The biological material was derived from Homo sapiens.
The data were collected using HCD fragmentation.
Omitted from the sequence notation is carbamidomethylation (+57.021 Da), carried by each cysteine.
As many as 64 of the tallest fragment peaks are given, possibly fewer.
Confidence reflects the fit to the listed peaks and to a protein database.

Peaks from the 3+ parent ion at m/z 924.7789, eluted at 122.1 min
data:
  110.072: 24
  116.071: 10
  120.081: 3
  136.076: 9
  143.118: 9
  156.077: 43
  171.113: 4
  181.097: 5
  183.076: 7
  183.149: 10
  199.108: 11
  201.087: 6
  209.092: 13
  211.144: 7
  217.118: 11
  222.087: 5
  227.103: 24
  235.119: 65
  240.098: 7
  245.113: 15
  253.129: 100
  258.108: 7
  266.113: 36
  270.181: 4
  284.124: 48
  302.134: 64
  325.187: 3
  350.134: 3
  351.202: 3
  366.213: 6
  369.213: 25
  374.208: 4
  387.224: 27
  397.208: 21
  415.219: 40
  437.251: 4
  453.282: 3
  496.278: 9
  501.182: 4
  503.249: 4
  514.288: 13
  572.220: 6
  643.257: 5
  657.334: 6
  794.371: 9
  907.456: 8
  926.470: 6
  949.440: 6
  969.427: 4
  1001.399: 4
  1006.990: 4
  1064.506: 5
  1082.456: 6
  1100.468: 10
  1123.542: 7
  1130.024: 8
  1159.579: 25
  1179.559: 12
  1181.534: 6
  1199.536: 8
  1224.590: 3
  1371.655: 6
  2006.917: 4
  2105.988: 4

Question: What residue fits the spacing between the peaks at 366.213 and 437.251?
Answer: For a gap of 71.038, the match is alanine (A), with residue mass 71.037.

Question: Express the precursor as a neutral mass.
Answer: It comes to 2771.315 Da, via (m/z − 1.00728) × 3.

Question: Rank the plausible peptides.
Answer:
* (+42.01)-TTGIVMDSGDGVTHTVPIYEGYALPH (prob. 0.99)

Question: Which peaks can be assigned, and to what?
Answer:
110.072,immonium H
116.071,a1
136.076,immonium Y
143.118,int. GI-CO
156.077,y1
171.113,int. GI
183.149,int. PI-CO
211.144,int. PI
217.118,a2
227.103,b2-H2O
235.119,y2-H2O
245.113,b2
253.129,y2
270.181,int. GIV
284.124,b3-H2O
302.134,b3
350.134,int. YEG
366.213,y3
374.208,int. PIY
387.224,a4
397.208,b4-H2O
415.219,b4
437.251,y4
496.278,b5-H2O
503.249,int. PIYE
514.288,b5
657.334,y6
949.440,y8
1006.990,y19 2+
1064.506,y20 2+
1130.024,y21 2+
1159.579,y10
1179.559,y22 2+

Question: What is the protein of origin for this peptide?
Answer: Actin, cytoplasmic 2 (ACTG1, P63261), residues 148 to 173; number of other genes with the same peptide: 1.

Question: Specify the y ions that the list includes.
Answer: y1, y2, y3, y4, y6, y8, y10, y19, y20, y21 and y22.

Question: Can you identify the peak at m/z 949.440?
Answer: What appears at m/z 949.440 is y8, namely the last 8 residues (YEGYALPH), charge 1+.

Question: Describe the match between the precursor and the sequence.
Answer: The theoretical m/z is 924.7777, which gives an error of +1.3 ppm.